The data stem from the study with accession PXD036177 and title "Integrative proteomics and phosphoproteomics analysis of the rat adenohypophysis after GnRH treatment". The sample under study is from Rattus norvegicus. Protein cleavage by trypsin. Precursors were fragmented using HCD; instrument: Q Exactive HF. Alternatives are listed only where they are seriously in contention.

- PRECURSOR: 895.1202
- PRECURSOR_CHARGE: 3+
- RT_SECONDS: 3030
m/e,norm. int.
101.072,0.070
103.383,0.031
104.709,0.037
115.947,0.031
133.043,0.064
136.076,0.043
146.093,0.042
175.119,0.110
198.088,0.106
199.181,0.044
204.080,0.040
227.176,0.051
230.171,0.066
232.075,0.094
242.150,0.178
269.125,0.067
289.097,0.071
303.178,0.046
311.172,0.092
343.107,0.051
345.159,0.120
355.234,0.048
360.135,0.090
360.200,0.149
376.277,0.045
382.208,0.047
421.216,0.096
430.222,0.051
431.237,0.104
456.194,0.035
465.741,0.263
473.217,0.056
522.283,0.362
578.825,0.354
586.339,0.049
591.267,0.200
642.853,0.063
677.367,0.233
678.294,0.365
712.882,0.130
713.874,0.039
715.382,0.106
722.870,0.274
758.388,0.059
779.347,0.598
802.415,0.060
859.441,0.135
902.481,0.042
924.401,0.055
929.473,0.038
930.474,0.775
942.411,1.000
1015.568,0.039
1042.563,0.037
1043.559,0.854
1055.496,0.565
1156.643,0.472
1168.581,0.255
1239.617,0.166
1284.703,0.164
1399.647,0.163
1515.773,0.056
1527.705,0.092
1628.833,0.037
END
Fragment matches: y1 (175.119) | y2 (303.178) | y3 (360.200) | y4 (431.237) | y5 (591.267) | y6 (678.294) | y7 (779.347) | y8 (942.411) | y9 (1055.496) | y10 (1168.581) | y11 (1239.617) | y12 (1399.647) | y13 (1527.705) | b3 (586.339) | b4 (715.382) | b5 (802.415) | b6 (859.441) | b7 (930.474) | b8 (1043.559) | b9 (1156.643) | b10 (1284.703) | b12 (1515.773) | y8-H2O (924.401) | a7 (902.481) | a8 (1015.568) | int(LL-CO) (199.181) | int(C(cam)A-CO) (204.080) | int(LL) (227.176) | int(C(cam)A) (232.075) | int(LQ) (242.150) | int(QC(cam)) (289.097) | int(C(cam)AL) (345.159) | int(LLQ) (355.234) | int(QC(cam)A) (360.135) | int(LQC(cam)A) (473.217) | immonium Q (101.072) | immonium C(cam) (133.043) | immonium Y (136.076) | tag ion (230.171)
Best candidate: (tmt)-LNEESGALLQC(cam)ALLYTSC(cam)AGQR, probability 99%
Mods: a TMT 6/10/11-plex tag on the N-terminus, carbamidomethylation on C11 and carbamidomethylation on C18 | Elemental formula: C110[13C]4H188N31[15N]O38S2 | Calculated monoisotopic mass: 2682.3308 Da | Mass error: +3.0 ppm | Intensity explained: 74% | Protein match: SEC24 homolog C, COPII coat complex component (Sec24c, A0A0G2K626) | Residues: 823-844 | Protein's organism: Rattus norvegicus | Observed mass: 2682.339 Da | Order not shown by the fragments: L1-E3